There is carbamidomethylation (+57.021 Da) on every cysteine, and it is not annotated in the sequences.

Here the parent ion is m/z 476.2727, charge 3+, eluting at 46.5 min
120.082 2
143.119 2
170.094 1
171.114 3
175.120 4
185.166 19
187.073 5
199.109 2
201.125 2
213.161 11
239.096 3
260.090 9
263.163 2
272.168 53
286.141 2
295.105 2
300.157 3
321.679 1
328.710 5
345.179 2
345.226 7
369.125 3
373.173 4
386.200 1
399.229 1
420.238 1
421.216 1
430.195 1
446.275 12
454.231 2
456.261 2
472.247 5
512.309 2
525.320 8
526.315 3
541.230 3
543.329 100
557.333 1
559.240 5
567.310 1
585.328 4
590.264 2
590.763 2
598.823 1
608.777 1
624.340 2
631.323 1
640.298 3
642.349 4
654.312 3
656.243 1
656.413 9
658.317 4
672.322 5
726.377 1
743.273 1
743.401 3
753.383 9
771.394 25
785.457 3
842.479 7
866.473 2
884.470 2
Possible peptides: {"VLSGDLGQ(deam)LPTGIR": "secure"}
Modifications: deamidation on Q8
Elemental formula: C62H107N17O21
Monoisotopic mass: 1425.7827 Da
Precursor mass error: +9.5 ppm
Backbone bonds with an ion: 9 of 13
Protein match: Phosphoenolpyruvate carboxykinase [GTP], mitochondrial (PCK2, Q16822)
Protein positions: 32-45
Taxon: Homo sapiens
Precursor neutral mass: 1425.796 Da
Residues the ladder does not order: V1-L2, S3-D5, G12-I13
Fragment ions: 175.12 (y1), 345.23 (y3), 446.28 (y4), 543.33 (y5), 272.17 (y5++), 656.41 (y6), 328.71 (y6++), 785.46 (y7), 842.48 (y8), 213.16 (b2), 472.25 (b5), 585.33 (b6), 642.35 (b7), 771.39 (b8), 884.47 (b9), 525.32 (y5-H2O), 263.16 (y5-H2O++), 598.82 (y12-H2O++), 454.23 (b5-H2O), 624.34 (b7-H2O), 753.38 (b8-H2O), 866.47 (b9-H2O), 185.17 (a2), 557.33 (a6), 743.40 (a8), 143.12 (internal LG-CO), 171.11 (internal LG), 187.07 (internal GQ(deam)), 199.11 (internal PT), 201.13 (internal LS), 260.09 (internal SGD), 286.14 (internal GDL), 300.16 (internal LGQ(deam)), 373.17 (internal LSGD)

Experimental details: Source species: Homo sapiens. Enzymatic digestion was performed using trypsin. Acquired with HCD fragmentation.